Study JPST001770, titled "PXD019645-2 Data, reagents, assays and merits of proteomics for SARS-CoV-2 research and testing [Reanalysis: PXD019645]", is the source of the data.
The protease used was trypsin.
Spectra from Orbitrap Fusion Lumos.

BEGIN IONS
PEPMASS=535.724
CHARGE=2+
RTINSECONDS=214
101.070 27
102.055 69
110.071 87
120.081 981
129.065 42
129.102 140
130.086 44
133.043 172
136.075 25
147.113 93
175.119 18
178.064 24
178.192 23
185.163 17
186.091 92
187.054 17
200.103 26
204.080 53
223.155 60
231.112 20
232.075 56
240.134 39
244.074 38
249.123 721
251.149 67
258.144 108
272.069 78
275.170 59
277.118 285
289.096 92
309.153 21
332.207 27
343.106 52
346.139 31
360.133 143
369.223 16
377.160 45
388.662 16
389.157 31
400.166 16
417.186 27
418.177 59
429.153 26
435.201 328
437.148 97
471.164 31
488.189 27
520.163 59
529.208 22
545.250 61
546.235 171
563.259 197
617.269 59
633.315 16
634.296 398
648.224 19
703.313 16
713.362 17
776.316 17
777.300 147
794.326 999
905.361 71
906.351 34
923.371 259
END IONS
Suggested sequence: FEC[Carbamidomethyl]AQC[Carbamidomethyl]QK (secure, 99%)
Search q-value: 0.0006
Order not fixed by the main ion series: none
Ions assigned: {"101.070": "imm(Q)", "102.055": "imm(E)", "120.081": "imm(F)", "129.102": "y1-H2O", "130.086": "y1-NH3", "133.043": "imm(C(cam))", "147.113": "y1", "200.103": "int(AQ)", "204.080": "int(C[Carbamidomethyl]A-CO)", "232.075": "int(C[Carbamidomethyl]A)", "249.123": "a2", "258.144": "y2-NH3", "275.170": "y2", "277.118": "b2", "289.096": "int(QC[Carbamidomethyl])", "360.133": "int(C[Carbamidomethyl]AQ)", "389.157": "y6-NH3++", "418.177": "y3-NH3", "435.201": "y3", "437.148": "b3", "488.189": "int(AQC[Carbamidomethyl]Q)", "520.163": "int(C[Carbamidomethyl]AQC[Carbamidomethyl])", "545.250": "y4-H2O", "546.235": "y4-NH3", "563.259": "y4", "617.269": "y5-NH3", "634.296": "y5", "777.300": "y6-NH3", "794.326": "y6", "905.361": "y7-H2O", "923.371": "y7"}